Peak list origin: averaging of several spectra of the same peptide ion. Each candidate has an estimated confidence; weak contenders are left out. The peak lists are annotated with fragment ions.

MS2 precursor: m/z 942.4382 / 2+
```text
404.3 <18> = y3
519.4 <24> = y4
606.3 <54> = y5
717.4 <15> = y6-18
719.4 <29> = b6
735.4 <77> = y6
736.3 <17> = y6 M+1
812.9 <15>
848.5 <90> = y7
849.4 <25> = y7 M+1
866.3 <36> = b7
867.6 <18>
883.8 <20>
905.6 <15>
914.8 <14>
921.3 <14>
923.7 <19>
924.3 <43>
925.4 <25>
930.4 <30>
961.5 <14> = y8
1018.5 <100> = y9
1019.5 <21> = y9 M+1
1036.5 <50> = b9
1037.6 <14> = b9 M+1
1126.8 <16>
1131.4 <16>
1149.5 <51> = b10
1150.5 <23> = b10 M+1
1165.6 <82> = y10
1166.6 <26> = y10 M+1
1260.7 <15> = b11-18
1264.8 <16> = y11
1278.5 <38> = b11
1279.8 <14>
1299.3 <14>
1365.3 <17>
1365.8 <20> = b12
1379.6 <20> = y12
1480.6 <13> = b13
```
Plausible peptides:
* DM[Oxidation]ELDVFGLLESDTQR - 0.99
Mods: oxidation on M2; Chemical formula: C79H126N20O31S; Source protein: Protein cwh43 (cwh43, Q9HDZ2); Order not shown by the fragments: D1-L4, T14-R16

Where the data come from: Organism of origin: Schizosaccharomyces pombe. The technique used to fragment the peptides was CID. Fragments were measured at unit resolution, so match them within 0.5 m/z.